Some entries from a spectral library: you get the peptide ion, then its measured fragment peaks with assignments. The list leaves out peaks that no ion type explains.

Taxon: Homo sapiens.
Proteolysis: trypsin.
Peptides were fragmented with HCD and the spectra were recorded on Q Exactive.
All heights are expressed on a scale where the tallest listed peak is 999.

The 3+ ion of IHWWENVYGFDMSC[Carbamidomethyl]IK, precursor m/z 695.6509
(1120.48, 426) y9
(965.46, 388) b7
(957.42, 999) y8
(900.39, 259) y7
(866.39, 742) b6
(753.33, 823) y6
(752.35, 294) b5
(616.25, 221) int. WWEN
(507.26, 634) y4
(437.23, 964) b3
(420.23, 333) y3
(324.15, 242) int. HW
(320.13, 245) int. GFD
(260.20, 235) y2
(251.15, 913) b2
(248.07, 186) int. SC[Carbamidomethyl]
(159.09, 287) Imm-W
(147.11, 323) y1
Estimated confidence: near certain

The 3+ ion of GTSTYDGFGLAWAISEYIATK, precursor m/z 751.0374
(1181.63, 61) y10
(995.55, 211) y9
(924.50, 238) y8
(811.43, 302) y7
(724.38, 122) y6
(595.34, 208) y5
(493.23, 59) int. ISEY
(432.28, 130) y4
(380.15, 226) int. TYD
(336.12, 50) int. YDG
(319.20, 344) y3
(258.12, 165) int. AW
(248.16, 166) y2
(242.15, 50) int. GLA
(228.10, 56) b3-H2O
(217.08, 61) int. SE
(201.12, 158) int. IS
(185.13, 307) int. LA
(173.13, 56) int. IS-CO
(159.09, 999) Imm-W
(159.08, 67) b2
(157.13, 199) int. LA-CO
Estimated confidence: near certain